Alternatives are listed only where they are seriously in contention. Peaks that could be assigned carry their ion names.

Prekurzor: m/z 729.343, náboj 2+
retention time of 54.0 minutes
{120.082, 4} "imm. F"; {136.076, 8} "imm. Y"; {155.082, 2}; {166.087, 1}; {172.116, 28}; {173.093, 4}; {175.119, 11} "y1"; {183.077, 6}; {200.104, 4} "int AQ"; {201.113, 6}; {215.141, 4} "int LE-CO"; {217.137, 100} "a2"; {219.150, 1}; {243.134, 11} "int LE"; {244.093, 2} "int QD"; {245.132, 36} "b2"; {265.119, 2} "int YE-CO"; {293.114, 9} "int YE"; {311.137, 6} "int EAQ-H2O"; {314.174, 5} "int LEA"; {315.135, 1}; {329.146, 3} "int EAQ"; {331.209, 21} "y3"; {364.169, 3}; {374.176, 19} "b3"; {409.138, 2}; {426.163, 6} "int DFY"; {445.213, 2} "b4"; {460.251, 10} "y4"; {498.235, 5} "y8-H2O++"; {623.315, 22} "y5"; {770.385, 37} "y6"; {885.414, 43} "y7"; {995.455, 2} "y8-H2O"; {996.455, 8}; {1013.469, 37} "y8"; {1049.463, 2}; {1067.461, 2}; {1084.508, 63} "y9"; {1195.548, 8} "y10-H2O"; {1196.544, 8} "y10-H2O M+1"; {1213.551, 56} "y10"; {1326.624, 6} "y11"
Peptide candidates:
1. MLEAQDFYEGVR	99%
Formula: C64H96N16O21S; Calculated monoisotopic mass: 1456.6657 Da; Cleavages seen: 10 of 11; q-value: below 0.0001; Protein match: 3-hydroxyisobutyryl-CoA hydrolase (BruAb1_0775, Q57DZ1); Location: 299-310; Measured neutral mass: 1456.671 Da; Residues the ladder does not order: G10-V11

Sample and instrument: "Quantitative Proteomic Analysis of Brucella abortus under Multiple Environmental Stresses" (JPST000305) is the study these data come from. Species sampled: Brucella abortus. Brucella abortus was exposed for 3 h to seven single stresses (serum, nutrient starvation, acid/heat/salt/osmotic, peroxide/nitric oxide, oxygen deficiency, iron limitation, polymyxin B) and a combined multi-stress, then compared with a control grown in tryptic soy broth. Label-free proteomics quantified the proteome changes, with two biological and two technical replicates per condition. Sample conditions: strain: 104-M; material: cells. Digestion of the proteins employed trypsin. The mass spectrometer was Q Exactive.